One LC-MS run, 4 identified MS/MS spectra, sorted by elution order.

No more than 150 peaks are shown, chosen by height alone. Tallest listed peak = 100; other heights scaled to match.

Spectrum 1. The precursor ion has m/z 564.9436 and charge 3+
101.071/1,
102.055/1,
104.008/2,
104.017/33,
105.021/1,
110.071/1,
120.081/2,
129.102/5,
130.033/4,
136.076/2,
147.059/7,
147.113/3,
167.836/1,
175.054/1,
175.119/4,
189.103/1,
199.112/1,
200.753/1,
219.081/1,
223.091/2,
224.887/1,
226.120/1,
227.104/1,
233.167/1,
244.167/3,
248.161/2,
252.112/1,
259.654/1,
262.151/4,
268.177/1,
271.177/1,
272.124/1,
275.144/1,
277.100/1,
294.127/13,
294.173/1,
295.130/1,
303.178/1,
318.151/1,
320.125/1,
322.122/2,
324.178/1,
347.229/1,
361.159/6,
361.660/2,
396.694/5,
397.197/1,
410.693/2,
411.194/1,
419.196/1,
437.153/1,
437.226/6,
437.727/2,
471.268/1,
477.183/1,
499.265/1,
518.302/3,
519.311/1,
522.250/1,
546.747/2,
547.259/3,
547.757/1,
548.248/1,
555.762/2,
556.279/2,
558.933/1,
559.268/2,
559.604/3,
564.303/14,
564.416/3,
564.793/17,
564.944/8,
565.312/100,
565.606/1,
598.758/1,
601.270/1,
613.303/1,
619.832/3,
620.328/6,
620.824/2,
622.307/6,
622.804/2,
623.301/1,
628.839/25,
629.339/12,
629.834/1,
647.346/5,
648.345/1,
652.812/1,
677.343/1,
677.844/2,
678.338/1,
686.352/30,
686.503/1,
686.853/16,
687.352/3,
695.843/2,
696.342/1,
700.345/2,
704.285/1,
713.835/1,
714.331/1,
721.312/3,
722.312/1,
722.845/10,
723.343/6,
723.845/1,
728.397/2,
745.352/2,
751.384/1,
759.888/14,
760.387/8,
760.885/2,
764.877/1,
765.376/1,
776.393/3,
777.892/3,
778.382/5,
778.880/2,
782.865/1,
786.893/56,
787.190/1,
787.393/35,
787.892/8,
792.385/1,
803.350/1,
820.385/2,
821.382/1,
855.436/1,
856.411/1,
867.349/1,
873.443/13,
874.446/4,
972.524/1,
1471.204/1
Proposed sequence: C[+71.0371]FDQRVPEETNRK - 90%
Explained peaks: 686.352 (y11²⁺), 628.839 (y10²⁺), 686.853 (y11²⁺ 13C), 759.888 (y12²⁺), 873.443 (y7), 294.127 (a2), 629.339 (y10²⁺ 13C), 564.944 (precursor³⁺), 760.387 (y12²⁺ 13C), 147.059 (a1), 437.226 (y7²⁺), 620.328 (y10-NH3²⁺), 361.159 (b5²⁺), 129.102 (y1-H2O), 647.346 (y5), 874.446 (y7 13C), 721.312 (b5), 518.302 (y4), 559.604 (precursor-NH3³⁺ 13C), 776.393 (y6), 619.832 (y10-H2O²⁺), 687.352 (y11²⁺ 13C2), 547.259 (internal-FDQR), 147.113 (y1), 410.693 (b6²⁺), 322.122 (b2), 559.268 (precursor-NH3³⁺), 820.385 (b6), 120.081 (F immonium), 677.844 (y11-NH3²⁺), 361.660 (b5²⁺ 13C), 620.824 (y10-NH3²⁺ 13C), 760.885 (y12²⁺ 13C2), 437.727 (y7²⁺ 13C), 437.153 (b3), 295.130 (a2 13C), 803.350 (b6-NH3), 677.343 (y11-H2O²⁺), 855.436 (y7-H2O), 704.285 (b5-NH3), 792.385 (a6), 821.382 (b6 13C), 751.384 (y12-NH3²⁺), 972.524 (y8), 102.055 (E immonium), 856.411 (y7-NH3), 411.194 (b6²⁺ 13C), 101.071 (Q immonium), 259.654 (y4²⁺), 324.178 (y5²⁺), 499.265 (internal-DQRV), 227.104 (internal-PE), 648.345 (y5 13C), 558.933 (precursor-H2O³⁺), 722.312 (b5 13C)

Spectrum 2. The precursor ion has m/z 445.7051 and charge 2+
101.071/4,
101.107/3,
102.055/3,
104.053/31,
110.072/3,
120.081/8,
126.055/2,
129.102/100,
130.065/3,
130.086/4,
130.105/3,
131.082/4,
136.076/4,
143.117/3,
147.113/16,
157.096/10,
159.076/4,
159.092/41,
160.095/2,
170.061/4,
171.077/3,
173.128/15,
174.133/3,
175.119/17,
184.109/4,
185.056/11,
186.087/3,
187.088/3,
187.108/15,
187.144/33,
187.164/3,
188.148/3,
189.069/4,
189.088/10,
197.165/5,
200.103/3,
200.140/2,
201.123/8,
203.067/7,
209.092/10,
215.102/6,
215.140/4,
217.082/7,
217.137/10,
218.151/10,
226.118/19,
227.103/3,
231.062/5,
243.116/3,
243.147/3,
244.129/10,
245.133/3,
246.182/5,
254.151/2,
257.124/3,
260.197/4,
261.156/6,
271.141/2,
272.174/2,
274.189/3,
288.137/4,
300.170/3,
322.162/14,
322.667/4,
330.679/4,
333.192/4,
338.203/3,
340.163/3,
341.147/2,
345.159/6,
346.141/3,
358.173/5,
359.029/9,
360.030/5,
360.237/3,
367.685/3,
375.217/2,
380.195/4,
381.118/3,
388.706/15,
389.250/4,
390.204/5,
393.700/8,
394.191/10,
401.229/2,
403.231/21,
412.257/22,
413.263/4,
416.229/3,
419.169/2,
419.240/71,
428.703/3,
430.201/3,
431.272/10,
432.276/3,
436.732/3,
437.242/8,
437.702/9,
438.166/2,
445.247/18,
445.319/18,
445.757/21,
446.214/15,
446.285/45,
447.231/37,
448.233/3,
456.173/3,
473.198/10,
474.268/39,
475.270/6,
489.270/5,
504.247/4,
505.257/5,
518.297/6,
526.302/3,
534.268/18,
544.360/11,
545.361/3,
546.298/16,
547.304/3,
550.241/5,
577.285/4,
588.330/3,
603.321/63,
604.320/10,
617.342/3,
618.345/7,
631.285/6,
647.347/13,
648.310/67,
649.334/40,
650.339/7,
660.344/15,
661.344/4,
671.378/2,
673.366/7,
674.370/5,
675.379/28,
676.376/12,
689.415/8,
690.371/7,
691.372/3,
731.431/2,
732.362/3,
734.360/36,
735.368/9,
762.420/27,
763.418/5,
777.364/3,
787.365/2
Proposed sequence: DDWAGQAK - 98%
Explained peaks: 129.102 (y1-H2O), 159.092 (W immonium), 474.268 (y5), 403.231 (y4), 147.113 (y1), 660.344 (y6), 322.162 (y6-NH3²⁺), 218.151 (y2), 201.123 (y2-NH3), 203.067 (a2), 475.270 (y5 13C), 231.062 (b2), 661.344 (y6 13C), 101.071 (Q immonium), 130.086 (y1-NH3), 322.667 (y6-NH3²⁺ 13C), 330.679 (y6²⁺), 101.107 (K immonium), 130.105 (y1-H2O 13C), 200.140 (y2-H2O), 160.095 (W immonium 13C)
Apparently also in the isolation window: DKNDPFR, 2+, precursor 446.22. Ions: 175.119 (y1), 244.129 (b2), 358.173 (b3), 419.240 (y3), 473.198 (b4), 534.268 (y4), 648.310 (y5)

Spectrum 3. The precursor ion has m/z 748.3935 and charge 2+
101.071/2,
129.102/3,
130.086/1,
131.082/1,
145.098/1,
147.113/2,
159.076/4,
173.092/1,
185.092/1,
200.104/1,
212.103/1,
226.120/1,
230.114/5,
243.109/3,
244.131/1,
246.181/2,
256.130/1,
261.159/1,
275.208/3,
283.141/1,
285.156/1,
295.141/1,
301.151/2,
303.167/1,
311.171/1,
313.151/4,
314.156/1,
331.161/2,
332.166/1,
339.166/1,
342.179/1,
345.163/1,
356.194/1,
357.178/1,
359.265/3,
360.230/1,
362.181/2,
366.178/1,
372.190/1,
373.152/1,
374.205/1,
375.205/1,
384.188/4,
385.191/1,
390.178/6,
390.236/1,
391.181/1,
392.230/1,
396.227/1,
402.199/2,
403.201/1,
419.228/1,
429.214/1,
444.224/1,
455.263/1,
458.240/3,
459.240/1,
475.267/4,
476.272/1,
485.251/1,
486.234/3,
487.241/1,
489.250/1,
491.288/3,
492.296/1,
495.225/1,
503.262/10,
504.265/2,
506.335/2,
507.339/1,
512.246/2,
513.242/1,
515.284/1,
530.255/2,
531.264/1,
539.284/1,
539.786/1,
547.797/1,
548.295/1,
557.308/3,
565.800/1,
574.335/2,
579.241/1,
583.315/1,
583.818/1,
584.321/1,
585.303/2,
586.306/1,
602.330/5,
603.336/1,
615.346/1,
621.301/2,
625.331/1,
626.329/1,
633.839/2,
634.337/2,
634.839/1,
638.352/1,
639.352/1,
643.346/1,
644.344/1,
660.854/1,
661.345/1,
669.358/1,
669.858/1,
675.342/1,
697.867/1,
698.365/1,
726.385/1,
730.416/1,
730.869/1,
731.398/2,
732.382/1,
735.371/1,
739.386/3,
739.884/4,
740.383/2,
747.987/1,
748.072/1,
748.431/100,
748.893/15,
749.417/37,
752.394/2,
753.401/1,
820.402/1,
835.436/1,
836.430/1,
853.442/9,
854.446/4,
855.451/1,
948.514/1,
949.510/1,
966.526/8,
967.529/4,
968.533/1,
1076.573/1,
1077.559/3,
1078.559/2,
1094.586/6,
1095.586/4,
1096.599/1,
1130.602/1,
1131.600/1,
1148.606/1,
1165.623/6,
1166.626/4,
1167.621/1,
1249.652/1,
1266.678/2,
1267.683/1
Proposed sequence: TGATAQITNFTDKK - 99%
Explained peaks: 853.442 (y7), 966.526 (y8), 1094.586 (y9), 1165.623 (y10), 230.114 (b3), 854.446 (y7 13C), 159.076 (b2), 967.529 (y8 13C), 1166.626 (y10 13C), 1095.586 (y9 13C), 739.884 (precursor-NH3²⁺), 313.151 (b4-H2O), 384.188 (b5-H2O), 275.208 (y2), 1077.559 (y9-NH3), 739.386 (precursor-H2O²⁺), 129.102 (y1-H2O), 491.288 (y4), 633.839 (y11²⁺), 331.161 (b4), 752.394 (y6), 402.199 (b5), 147.113 (y1), 634.337 (y11²⁺ 13C), 530.255 (b6), 1266.678 (y11), 512.246 (b6-H2O), 740.383 (precursor-NH3²⁺ 13C), 101.071 (Q immonium), 301.151 (internal-TAQ), 1078.559 (y9-NH3 13C), 1267.683 (y11 13C), 173.092 (internal-AT), 583.315 (y10²⁺), 638.352 (y5), 669.358 (y12²⁺), 669.858 (y12²⁺ 13C), 625.331 (b7-H2O), 697.867 (y13²⁺), 643.346 (b7), 390.236 (y3), 283.141 (internal-TAQ-H2O), 212.103 (b3-H2O), 1148.606 (y10-NH3), 698.365 (y13²⁺ 13C), 583.818 (y10²⁺ 13C), 584.321 (y10²⁺ 13C2), 968.533 (y8 13C2), 539.284 (y9-NH3²⁺), 1076.573 (y9-H2O), 753.401 (y6 13C), 130.086 (y1-NH3), 1167.621 (y10 13C2), 145.098 (internal-AT-CO), 949.510 (y8-H2O 13C), 855.451 (y7 13C2), 385.191 (b5-H2O 13C), 303.167 (a4), 374.205 (a5), 948.514 (y8-H2O), 626.329 (b7-H2O 13C), 200.104 (internal-AQ), 726.385 (b8-H2O), 1249.652 (y11-NH3), 548.295 (y9²⁺ 13C), 131.082 (a2), 547.797 (y9²⁺), 403.201 (b5 13C), 314.156 (b4-H2O 13C), 615.346 (a7), 332.166 (b4 13C), 675.342 (b13²⁺), 634.839 (y11²⁺ 13C2), 372.190 (internal-ATAQ), 644.344 (b7 13C), 244.131 (internal-DK), 835.436 (y7-H2O), 639.352 (y5 13C), 735.371 (y6-NH3), 492.296 (y4 13C), 539.786 (y9-NH3²⁺ 13C)

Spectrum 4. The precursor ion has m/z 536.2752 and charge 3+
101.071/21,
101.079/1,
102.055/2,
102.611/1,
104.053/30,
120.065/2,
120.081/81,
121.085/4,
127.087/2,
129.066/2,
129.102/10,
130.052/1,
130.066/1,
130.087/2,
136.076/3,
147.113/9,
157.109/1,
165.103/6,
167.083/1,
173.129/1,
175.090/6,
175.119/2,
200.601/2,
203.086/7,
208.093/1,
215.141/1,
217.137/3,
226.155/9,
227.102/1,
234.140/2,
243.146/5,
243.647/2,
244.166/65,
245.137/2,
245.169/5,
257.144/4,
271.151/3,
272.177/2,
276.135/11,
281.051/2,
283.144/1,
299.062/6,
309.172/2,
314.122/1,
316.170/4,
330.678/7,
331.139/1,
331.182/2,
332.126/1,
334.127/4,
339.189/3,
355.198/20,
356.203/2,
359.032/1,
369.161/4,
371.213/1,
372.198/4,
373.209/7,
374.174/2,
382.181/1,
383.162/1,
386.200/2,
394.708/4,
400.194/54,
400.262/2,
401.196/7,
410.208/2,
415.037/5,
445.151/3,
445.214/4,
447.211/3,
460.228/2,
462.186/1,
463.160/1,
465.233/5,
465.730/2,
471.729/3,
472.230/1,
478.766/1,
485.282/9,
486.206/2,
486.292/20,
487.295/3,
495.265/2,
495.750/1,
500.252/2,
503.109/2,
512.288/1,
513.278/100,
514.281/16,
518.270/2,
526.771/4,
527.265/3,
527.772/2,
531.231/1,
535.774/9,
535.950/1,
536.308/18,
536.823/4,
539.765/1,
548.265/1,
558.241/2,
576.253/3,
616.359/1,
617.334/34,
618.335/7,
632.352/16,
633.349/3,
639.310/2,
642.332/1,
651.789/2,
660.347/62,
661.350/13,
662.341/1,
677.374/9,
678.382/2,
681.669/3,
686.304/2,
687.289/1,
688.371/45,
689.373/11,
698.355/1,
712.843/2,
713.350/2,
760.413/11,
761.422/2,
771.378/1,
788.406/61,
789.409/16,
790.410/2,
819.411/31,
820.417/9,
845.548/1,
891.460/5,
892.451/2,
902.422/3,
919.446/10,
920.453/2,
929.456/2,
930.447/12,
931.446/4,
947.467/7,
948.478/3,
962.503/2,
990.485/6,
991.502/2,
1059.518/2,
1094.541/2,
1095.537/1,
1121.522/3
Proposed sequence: RNEIFQMAMLEPK - 99%
Explained peaks: 513.278 (b4), 120.081 (F immonium), 244.166 (y2), 660.347 (b5), 788.406 (b6), 400.194 (b3), 688.371 (y6), 617.334 (y5), 819.411 (y7), 104.053 (M immonium), 101.071 (Q immonium), 355.198 (y3-H2O), 486.292 (y4), 789.409 (b6 13C), 632.352 (a5), 514.281 (b4 13C), 661.350 (b5 13C), 930.447 (y8-NH3), 689.373 (y6 13C), 276.135 (internal-FQ), 760.413 (a6), 129.102 (y1-H2O), 919.446 (b7), 820.417 (y7 13C), 485.282 (a4), 147.113 (y1), 226.155 (y2-H2O), 330.678 (b5²⁺), 203.086 (internal-MA), 618.335 (y5 13C), 947.467 (y8), 373.209 (y3), 401.196 (b3 13C), 175.090 (internal-MA-CO), 990.485 (b8), 245.169 (y2 13C), 465.233 (y8-H2O²⁺), 372.198 (a3), 931.446 (y8-NH3 13C), 334.127 (internal-MAM), 316.170 (internal-AML), 445.214 (internal-AMLE), 394.708 (b6²⁺), 257.144 (b4²⁺), 121.085 (F immonium 13C), 1121.522 (b9), 271.151 (b2), 487.295 (y4 13C), 948.478 (y8 13C), 447.211 (internal-MAML), 902.422 (b7-NH3), 374.174 (internal-MLE), 761.422 (a6 13C), 460.228 (b7²⁺), 309.172 (y5²⁺), 1094.541 (y9), 102.055 (E immonium), 465.730 (y8-H2O²⁺ 13C), 331.182 (b5²⁺ 13C), 920.453 (b7 13C), 410.208 (y7²⁺), 929.456 (y8-H2O), 790.410 (b6 13C2), 356.203 (y3-H2O 13C), 495.265 (b4-H2O), 130.087 (y1-NH3), 200.601 (b3²⁺), 771.378 (b6-NH3), 642.332 (b5-H2O), 227.102 (internal-EP), 1095.537 (y9 13C), 462.186 (internal-QMAM), 495.750 (b8²⁺), 382.181 (b3-H2O)

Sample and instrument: Organisms in this study: Cellulophaga lytica and Pseudosulfitobacter pseudonitzschiae. Sample conditions: material: cells from agar colonies; medium: RMAR agar (1.2% agar). The proteins had been digested by trypsin. Recorded with HCD fragmentation (instrument: Orbitrap Exploris 480).